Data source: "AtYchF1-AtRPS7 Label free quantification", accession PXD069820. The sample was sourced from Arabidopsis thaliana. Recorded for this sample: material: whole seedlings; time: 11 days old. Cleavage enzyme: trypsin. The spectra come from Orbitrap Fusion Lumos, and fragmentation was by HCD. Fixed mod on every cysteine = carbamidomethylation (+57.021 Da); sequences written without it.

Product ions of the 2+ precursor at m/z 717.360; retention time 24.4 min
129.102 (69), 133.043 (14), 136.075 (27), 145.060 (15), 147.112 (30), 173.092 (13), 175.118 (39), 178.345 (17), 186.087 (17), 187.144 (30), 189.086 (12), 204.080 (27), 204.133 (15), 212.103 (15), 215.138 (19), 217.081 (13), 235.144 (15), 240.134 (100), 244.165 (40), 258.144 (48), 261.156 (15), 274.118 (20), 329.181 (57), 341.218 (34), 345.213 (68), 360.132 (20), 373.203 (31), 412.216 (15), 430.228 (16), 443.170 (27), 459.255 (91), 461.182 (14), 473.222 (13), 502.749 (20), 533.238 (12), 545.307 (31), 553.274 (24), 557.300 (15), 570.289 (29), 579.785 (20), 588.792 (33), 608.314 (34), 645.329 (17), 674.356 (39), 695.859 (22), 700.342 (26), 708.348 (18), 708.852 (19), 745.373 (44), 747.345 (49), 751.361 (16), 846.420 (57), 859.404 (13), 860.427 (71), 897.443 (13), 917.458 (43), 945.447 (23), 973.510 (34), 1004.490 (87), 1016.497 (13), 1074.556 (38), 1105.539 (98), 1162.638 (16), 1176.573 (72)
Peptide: [Carbamyl]-TIATSATHYNGVR (90%)
Elemental formula: C60H96N20O21
Theoretical neutral mass: 1432.7059 Da
Explained intensity: 47%
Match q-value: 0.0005
Order not fixed by the main ion series: Y9-V12
Peaks accounted for:
m/z 175.118: y_1
m/z 608.314: y_5
m/z 745.373: y_6
m/z 846.420: y_7
m/z 917.458: y_8
m/z 1004.490: y_9
m/z 502.749: y_9^2+
m/z 1105.539: y_10
m/z 553.274: y_10^2+
m/z 1176.573: y_11
m/z 588.792: y_11^2+
m/z 645.329: y_12^2+
m/z 145.060: b_1
m/z 258.144: b_2
m/z 329.181: b_3
m/z 430.228: b_4
m/z 579.785: y_11-H2O^2+
m/z 240.134: b_2-H2O
m/z 412.216: b_4-H2O
m/z 570.289: b_6-H2O
m/z 708.348: precursor-H2O^2+
m/z 708.852: precursor-NH3^2+
m/z 173.092: int(AT)
m/z 189.086: int(TS)
m/z 136.075: imm Y